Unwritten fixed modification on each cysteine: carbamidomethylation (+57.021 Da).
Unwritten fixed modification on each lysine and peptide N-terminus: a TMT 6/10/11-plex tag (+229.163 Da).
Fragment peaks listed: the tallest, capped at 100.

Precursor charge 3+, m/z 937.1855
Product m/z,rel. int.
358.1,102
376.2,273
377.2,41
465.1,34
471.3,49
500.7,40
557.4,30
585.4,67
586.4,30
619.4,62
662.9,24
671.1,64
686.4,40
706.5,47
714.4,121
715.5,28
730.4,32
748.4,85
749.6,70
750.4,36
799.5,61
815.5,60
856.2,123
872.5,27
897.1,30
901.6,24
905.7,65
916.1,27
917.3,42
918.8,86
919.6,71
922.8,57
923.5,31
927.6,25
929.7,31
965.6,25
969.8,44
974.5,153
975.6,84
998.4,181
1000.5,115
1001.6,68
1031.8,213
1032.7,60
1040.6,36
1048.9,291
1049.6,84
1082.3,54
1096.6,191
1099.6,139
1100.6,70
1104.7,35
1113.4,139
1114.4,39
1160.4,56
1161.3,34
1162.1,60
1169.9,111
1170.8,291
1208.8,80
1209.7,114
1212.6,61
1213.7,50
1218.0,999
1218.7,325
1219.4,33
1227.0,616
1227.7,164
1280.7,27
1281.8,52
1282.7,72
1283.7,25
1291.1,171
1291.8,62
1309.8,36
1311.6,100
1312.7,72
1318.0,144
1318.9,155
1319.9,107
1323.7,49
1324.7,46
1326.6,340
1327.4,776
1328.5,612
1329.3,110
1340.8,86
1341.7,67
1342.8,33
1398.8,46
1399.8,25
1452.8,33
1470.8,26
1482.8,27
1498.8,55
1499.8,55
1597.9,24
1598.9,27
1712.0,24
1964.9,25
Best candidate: QLNETGGAVLVSAPIRPEEQDK
Probability: 99%
Modifications: only the fixed ones; Formula: C116[13C]8H207N31[15N]2O40; Precursor error: -1.4 ppm
Matched peaks: 1218.0: b21++, 1227.0: y21++, 1048.9: y18++, 376.2: y1, 1031.8: b18++, 1096.6: b19++, 998.4: y17++, 974.5: y6, 1113.4: y19++, 1099.6: b9, 856.2: y13++, 714.4: b4, 1000.5: b8, 1169.9: y20++, 358.1: b1, 1311.6: b11, 918.8: b16++, 1340.8: y9, 748.4: y4, 975.6: y6 isotope, 1312.7: b11 isotope, 1100.6: b9 isotope, 1001.6: b8 isotope, 585.4: b3, 1341.7: y9 isotope, 905.7: y14++, 619.4: y3, 799.5: y12++, 1212.6: b10, 815.5: b5, 1160.4: b20++, 1499.8: y11 isotope, 1498.8: y11, 1213.7: b10 isotope, 1323.7: y9-NH3, 471.3: b2, 706.5: y10++, 1398.8: b12, 1324.7: y9-NH3 isotope, 377.2: y1 isotope, 686.4: a4, 1452.8: b13-NH3, 730.4: y4-H2O, 586.4: b3 isotope, 557.4: a3, 715.5: b4 isotope, 1598.9: y12 isotope, 872.5: b6, 1399.8: b12 isotope, 1597.9: y12

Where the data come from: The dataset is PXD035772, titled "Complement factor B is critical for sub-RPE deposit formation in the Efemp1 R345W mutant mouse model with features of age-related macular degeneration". The biological source of the sample is Mus musculus. Protein digestion was performed with trypsin. Spectra were recorded on Orbitrap Fusion Lumos using CID fragmentation. Fragment masses are of low resolution, good to about 0.5 m/z.